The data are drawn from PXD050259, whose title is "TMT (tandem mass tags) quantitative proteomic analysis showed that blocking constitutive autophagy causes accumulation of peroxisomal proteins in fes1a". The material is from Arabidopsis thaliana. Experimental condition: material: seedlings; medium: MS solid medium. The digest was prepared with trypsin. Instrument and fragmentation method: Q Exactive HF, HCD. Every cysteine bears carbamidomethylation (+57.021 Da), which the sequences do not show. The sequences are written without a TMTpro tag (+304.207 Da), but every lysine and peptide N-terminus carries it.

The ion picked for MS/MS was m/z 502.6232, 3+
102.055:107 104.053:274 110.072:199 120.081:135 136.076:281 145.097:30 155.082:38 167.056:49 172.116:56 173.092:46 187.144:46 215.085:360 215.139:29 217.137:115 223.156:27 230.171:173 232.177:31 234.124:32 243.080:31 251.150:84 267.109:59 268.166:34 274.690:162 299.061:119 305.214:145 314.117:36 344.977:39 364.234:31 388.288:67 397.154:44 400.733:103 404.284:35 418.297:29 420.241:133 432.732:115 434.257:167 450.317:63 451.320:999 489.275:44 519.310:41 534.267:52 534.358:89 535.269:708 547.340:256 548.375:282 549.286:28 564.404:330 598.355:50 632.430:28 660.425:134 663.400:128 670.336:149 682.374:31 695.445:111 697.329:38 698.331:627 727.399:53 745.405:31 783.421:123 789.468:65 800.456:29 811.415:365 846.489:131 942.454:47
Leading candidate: DDYLMIK (near certain)
Chemical formula: C56[13C]14H114N10[15N]4O19S | Error: +1.4 ppm | Share of listed intensity explained: 51% | Measured neutral mass: 1504.848 Da
Assignments: imm M = 104.053, imm Y = 136.076, tag ion = 305.214, b1 = 420.241, y1 = 451.320, b2 = 535.269, y2 = 564.404, a3 = 670.336, y3 = 695.445, b3 = 698.331, a4 = 783.421, b4 = 811.415, b5 = 942.454